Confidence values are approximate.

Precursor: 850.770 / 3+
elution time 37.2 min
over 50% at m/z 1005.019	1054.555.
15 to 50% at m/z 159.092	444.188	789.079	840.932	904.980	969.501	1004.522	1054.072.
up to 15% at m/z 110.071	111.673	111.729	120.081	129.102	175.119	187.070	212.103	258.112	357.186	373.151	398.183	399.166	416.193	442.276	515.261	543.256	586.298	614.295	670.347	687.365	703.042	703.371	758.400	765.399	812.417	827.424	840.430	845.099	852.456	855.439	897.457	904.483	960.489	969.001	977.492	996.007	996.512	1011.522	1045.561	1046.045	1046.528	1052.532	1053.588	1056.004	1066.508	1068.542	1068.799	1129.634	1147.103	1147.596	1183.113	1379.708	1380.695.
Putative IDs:
  ADAWVAEKGSRPMVFFANMGPLR	probable
Elemental formula: C115H176N32O30S2
Calculated monoisotopic mass: 2549.2672 Da
Matched intensity: 40%
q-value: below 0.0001
Source protein: Methylmalonyl-CoA mutase (Amuc_1984, B2UNS9)
Taxon: Akkermansia muciniphila
Peaks accounted for:
mz,ion
175.119,y1
442.276,y4
687.365,y6
758.400,y7
1052.532,y9
1379.708,y12
840.430,y15^2
904.483,y16^2
969.001,y17^2
1004.522,y18^2
1147.103,y20^2
187.070,b2
258.112,b3
444.188,b4
543.256,b5
614.295,b6
586.298,b11^2
670.347,y6-NH3
960.489,y17-NH3^2
996.007,y18-NH3^2
416.193,a4
515.261,a5
845.099,parent-NH3^3
373.151,internal-DAW
120.081,imm(F)
159.092,imm(W)
840.932,y15^2+i
996.512,y18-NH3^2+i

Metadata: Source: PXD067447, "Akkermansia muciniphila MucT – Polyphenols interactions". The sample comes from Akkermansia muciniphila ATCC BAA-835. The sample: strain: MucT (ATCC BAA-835); material: cells; medium: basal medium; treatment: vehicle control; time: 21 h. Digestion protease: trypsin. Acquired on Orbitrap Exploris 480 with HCD.